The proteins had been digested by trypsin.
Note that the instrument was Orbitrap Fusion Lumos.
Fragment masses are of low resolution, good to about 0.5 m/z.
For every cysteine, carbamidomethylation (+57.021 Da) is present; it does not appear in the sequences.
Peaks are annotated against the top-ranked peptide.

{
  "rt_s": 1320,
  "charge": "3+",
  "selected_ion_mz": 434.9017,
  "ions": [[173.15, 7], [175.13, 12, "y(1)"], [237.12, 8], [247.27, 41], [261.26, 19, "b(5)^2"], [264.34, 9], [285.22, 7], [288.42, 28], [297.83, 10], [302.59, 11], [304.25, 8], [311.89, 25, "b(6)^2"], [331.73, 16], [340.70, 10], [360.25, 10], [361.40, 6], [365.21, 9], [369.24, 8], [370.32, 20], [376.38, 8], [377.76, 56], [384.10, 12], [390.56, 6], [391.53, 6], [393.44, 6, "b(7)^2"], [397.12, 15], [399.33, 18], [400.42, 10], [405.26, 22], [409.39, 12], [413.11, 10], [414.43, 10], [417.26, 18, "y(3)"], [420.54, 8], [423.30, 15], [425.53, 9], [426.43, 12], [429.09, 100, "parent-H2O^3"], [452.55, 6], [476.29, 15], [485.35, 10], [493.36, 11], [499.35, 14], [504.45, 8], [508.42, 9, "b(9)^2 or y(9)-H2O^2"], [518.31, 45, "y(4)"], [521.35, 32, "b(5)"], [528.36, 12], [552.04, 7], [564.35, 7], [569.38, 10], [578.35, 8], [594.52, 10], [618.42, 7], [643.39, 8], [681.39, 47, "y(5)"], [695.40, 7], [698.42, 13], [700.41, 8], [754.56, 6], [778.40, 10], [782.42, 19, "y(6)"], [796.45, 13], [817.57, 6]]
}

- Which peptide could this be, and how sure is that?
  IRGGHTYTEIR
Confidence: firm, 99%
Alternatives: none close